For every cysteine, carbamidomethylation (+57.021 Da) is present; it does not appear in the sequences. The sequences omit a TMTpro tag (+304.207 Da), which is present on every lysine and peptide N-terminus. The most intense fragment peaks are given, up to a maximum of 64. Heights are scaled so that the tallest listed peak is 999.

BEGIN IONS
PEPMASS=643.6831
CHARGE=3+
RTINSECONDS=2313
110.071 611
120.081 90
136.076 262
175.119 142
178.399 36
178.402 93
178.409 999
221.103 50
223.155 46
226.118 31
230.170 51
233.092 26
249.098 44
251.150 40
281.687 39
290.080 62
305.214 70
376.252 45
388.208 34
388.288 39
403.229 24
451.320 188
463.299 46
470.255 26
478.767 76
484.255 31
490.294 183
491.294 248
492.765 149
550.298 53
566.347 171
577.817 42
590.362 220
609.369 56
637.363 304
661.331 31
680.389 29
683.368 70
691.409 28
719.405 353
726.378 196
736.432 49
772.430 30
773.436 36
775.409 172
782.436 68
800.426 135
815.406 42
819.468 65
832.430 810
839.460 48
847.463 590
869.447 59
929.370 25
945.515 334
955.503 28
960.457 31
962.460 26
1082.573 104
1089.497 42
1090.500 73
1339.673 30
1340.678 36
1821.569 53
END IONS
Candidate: WVEQHLGPQFVER
Confidence: very strong
PTMs: only the fixed ones; Chemical formula: C83[13C]7H134N22[15N]2O23; Precursor error: +2.4 ppm; Intensity explained: 55%; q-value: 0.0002
Annotated peaks: 175.119 y1, 403.229 y3, 550.298 y4, 775.409 y6, 388.208 y6(2+), 832.430 y7, 945.515 y8, 1082.573 y9, 1339.673 y11, 491.294 b1, 590.362 b2, 719.405 b3, 847.463 b4, 492.765 b5(2+), 577.817 b7(2+), 661.331 y5-NH3, 815.406 y7-NH3, 484.255 b5-NH3(2+), 869.447 b12-NH3(2+), 463.299 a1, 691.409 a3, 819.468 a4, 223.155 internal HL-CO, 226.118 internal PQ, 251.150 internal HL, 110.071 immonium H, 120.081 immonium F, 305.214 whole tag, 1340.678 y11 13C

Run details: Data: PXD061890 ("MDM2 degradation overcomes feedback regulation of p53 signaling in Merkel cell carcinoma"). Sample: Homo sapiens. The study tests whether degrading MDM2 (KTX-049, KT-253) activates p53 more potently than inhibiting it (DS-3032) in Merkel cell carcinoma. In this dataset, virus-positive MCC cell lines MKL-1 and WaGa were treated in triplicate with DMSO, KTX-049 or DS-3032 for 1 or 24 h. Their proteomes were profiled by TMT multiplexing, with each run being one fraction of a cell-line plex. The digestion used trypsin. The peptide ions were fragmented by HCD; the mass spectrometer was Orbitrap Fusion Lumos.